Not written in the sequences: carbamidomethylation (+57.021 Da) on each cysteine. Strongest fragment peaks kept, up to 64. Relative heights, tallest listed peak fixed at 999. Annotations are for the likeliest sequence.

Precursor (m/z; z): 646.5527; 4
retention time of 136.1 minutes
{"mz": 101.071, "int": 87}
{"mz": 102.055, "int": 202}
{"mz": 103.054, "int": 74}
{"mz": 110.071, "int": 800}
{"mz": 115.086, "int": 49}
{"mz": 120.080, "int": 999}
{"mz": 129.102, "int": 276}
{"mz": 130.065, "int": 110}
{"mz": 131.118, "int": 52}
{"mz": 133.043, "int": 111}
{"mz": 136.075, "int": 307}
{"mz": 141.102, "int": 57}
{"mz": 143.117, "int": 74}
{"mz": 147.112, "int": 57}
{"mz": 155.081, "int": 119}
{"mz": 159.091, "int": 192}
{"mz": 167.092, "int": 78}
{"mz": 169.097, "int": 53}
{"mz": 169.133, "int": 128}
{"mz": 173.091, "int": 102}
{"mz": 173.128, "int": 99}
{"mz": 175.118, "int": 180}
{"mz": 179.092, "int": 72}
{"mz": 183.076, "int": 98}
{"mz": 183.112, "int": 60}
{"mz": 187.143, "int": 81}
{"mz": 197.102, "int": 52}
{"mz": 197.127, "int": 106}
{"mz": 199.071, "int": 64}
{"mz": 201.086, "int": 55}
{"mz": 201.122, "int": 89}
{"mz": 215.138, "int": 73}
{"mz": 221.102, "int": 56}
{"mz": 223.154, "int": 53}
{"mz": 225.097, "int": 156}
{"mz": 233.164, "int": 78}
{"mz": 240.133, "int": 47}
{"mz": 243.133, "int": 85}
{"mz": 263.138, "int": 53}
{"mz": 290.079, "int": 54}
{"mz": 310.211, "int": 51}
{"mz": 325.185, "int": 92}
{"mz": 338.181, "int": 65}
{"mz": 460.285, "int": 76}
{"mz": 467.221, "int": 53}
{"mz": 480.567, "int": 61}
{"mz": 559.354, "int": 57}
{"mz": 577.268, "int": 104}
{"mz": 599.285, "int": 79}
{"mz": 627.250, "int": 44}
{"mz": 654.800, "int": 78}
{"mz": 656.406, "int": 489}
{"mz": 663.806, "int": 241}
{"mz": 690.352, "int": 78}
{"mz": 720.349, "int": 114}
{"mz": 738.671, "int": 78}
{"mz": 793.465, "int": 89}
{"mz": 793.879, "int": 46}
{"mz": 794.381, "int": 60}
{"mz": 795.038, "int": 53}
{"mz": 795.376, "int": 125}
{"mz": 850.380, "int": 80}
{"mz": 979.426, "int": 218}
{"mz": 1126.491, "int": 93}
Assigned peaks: {"102.055": "a1", "110.071": "Imm-H", "120.080": "Imm-F", "133.043": "Imm-C(cam)", "169.133": "PV-CO internal", "173.091": "a2", "173.128": "LS-CO internal", "175.118": "y1", "183.076": "b2-H2O", "183.112": "LS-H2O internal", "197.102": "SH-CO internal", "197.127": "PV internal", "201.086": "b2", "201.122": "LS internal", "215.138": "IE-CO internal", "225.097": "SH internal", "243.133": "IE internal", "290.079": "CE internal", "310.211": "PVL internal", "338.181": "LSH internal", "460.285": "y4", "480.567": "y12^3", "559.354": "y5", "577.268": "b6-H2O", "599.285": "y10^2", "654.800": "y11-H2O^2", "656.406": "y6", "663.806": "y11^2", "690.352": "b7-H2O", "720.349": "y12^2", "793.465": "y7", "793.879": "y13^2", "794.381": "y13^2 iso1", "795.038": "y20^3", "795.376": "y20^3 iso1", "850.380": "b8-H2O", "979.426": "b9-H2O", "1126.491": "b10-H2O"}
Best match: EAGLSHLCEFIEDCEHPVLATR (90%)
Formula: C110H171N31O37S2; Calculated monoisotopic mass: 2582.1894 Da; Precursor error: -3.0 ppm; Matched intensity: 71%; Cleavages seen: 10 of 21; Order not shown by the fragments: E1-A2, G3-E9, D13-E15, L19-T21

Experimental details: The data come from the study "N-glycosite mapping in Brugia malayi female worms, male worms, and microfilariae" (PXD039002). The sample derives from Brugia malayi. Recorded for this sample: material: microfilariae; time: microfilariae; treatment: PNGase F deglycosylation in 18O water; extract: total tryptic peptides (no enrichment). The protease used was trypsin. Spectra were recorded on Q Exactive using HCD fragmentation.